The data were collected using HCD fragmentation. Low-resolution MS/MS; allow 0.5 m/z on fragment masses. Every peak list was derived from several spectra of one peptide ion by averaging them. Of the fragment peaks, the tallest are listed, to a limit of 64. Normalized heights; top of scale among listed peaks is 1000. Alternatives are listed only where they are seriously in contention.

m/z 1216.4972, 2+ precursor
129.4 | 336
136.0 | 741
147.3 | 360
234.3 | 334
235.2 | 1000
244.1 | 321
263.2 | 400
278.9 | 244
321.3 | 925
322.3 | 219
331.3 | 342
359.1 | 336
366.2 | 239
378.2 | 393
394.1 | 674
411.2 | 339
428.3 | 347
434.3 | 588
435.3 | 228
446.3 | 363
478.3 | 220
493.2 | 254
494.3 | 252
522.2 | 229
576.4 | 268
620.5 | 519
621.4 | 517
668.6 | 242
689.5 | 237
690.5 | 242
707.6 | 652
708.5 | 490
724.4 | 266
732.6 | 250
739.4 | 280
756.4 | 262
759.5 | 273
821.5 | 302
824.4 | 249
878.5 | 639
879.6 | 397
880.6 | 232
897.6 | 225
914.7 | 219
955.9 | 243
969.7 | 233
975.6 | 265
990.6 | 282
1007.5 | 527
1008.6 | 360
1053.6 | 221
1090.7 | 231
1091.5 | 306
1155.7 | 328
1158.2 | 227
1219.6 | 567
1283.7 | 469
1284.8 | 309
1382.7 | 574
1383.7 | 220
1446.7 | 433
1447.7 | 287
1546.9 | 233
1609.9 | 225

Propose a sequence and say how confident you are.
VYDDQSDYYEM[+15.9949]EGNSWLSSK
Estimated confidence: 0.99

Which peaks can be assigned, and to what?
147.3	y1
234.3	y2
321.3	y3
434.3	y4
620.5	y5
707.6	y6
821.5	y7
878.5	y8
1007.5	y9
1283.7	y11
1446.7	y12
1609.9	y13
263.2	b2
378.2	b3
493.2	b4
689.5	y6-H2O
990.6	y9-NH3
897.6	y15-H2O²⁺
1158.2	y19-H2O²⁺
969.7	b8-NH3
235.2	a2
690.5	b6-H2O or y6-NH3
136.0	Imm-Y
435.3	y4 13C
879.6	y8 13C
1008.6	y9 13C
1284.8	y11 13C
1447.7	y12 13C

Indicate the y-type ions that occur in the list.
y1, y2, y3, y4, y5, y6, y7, y8, y9, y11, y12 and y13.

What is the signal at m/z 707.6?
It is y6 at m/z 707.6: the last 6 residues (SWLSSK), charge 1+.

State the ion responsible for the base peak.
Assignment for m/z 235.2: a2, i.e. the first 2 residues (VY), charge 1+, minus CO.